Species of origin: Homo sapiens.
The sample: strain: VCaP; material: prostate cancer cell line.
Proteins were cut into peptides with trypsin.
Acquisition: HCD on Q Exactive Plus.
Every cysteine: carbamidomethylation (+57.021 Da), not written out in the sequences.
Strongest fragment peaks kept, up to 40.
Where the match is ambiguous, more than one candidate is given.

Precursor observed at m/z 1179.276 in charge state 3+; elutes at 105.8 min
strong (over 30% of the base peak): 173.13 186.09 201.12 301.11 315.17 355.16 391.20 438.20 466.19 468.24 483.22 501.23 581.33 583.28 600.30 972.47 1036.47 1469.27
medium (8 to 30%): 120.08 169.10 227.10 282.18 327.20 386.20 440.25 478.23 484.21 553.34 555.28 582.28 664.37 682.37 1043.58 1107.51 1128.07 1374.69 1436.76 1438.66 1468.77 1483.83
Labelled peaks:
* 391.20 = y3
* 478.23 = y4
* 1036.47 = y9
* 1107.51 = y10
* 1438.66 = y13
* 1128.07 = y21 2+
* 1468.77 = y27 2+
* 201.12 = b2
* 315.17 = b3
* 386.20 = b4
* 501.23 = b5
* 600.30 = b6
* 327.20 = y3-CH4SO
* 972.47 = y9-CH4SO
* 1436.76 = y27-CH4SO 2+
* 483.22 = b5-H2O
* 484.21 = b5-NH3
* 583.28 = b6-NH3
* 173.13 = a2
* 169.10 = int AP
* 186.09 = int NA
* 227.10 = int PE
* 282.18 = int LAP
* 301.11 = int NAD
* 355.16 = int PEQ
* 468.24 = int PEQL
* 581.33 = int PEQLI
* 682.37 = int PEQLIT
* 120.08 = Imm-F
* 1469.27 = y27 2+ iso1
Sequence: SLNADVPEQLITPLVSLGHISMLAPDQFASPM[Oxidation]K - 0.90
Modified residues: oxidation on M32 | Calculated mass: 3534.8102 Da | Explained intensity: 82% | Measured neutral mass: 3534.806 Da | Residues whose order the peaks leave open: S1-L2, P7-T12, P13-I20, S21-L23, P25-A29, P31-K33